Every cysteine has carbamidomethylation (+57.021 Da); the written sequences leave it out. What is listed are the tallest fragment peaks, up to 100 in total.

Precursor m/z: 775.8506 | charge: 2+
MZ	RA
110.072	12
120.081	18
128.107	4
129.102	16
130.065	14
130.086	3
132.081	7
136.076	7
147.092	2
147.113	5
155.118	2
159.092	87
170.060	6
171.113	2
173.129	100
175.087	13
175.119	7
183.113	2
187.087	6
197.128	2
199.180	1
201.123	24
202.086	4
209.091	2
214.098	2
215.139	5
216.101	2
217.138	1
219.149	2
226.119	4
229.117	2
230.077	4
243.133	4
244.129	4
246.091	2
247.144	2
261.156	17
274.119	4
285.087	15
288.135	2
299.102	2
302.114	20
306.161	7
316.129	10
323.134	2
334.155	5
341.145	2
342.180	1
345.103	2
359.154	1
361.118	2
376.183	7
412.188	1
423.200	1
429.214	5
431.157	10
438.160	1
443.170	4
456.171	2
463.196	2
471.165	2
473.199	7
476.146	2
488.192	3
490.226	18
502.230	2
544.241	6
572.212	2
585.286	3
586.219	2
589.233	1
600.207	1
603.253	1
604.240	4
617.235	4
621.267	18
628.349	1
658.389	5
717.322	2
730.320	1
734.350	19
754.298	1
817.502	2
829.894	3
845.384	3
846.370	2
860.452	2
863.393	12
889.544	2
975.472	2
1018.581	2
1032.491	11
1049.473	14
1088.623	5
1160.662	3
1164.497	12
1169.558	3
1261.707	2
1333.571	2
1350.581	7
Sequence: TVWDWELMNDNK [very strong, 99%]
Chemical formula: C69H99N17O22S | Monoisotopic mass: 1549.6871 Da | Error: -0.3 ppm | Intensity explained: 67% | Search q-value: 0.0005 | Neutral mass: 1549.687 Da | Order not fixed by the main ion series: T1-V2
Fragment assignments: {"y1-H2O": 129.102, "y1-NH3": 130.086, "y1": 147.113, "imm W": 159.092, "a2": 173.129, "b2-H2O": 183.113, "b2": 201.123, "internal EL-CO": 215.139, "internal ND": 230.077, "internal EL": 243.133, "y2-NH3": 244.129, "internal MN": 246.091, "y2": 261.156, "internal WD-CO": 274.119, "internal WE-CO": 288.135, "internal WD": 302.114, "internal WE": 316.129, "y3-NH3": 359.154, "internal MND": 361.118, "y3": 376.183, "y7-H2O²⁺": 423.200, "internal WEL": 429.214, "internal DWE": 431.157, "y4-NH3": 473.199, "internal WDW": 488.192, "y4": 490.226, "b4": 502.230, "internal DWEL": 544.241, "y5-H2O": 603.253, "y5-NH3": 604.240, "internal WDWE": 617.235, "y5": 621.267, "y6-NH3": 717.322, "y6": 734.350, "y7-H2O": 845.384, "y7-NH3": 846.370, "y7": 863.393, "y8": 1049.473, "y9": 1164.497, "y10": 1350.581}

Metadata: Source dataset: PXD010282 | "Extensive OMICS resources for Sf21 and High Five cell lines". Organisms in this study: Spodoptera frugiperda and Trichoplusia ni. The sample: strain: Sf21; material: cells; extract: tryptic peptides, high pH reversed-phase prefractionated; method: MaxQuant Andromeda peak list, HCD FTMS. The enzyme used for digestion was trypsin. Note that fragments of known charge are reported as if singly charged.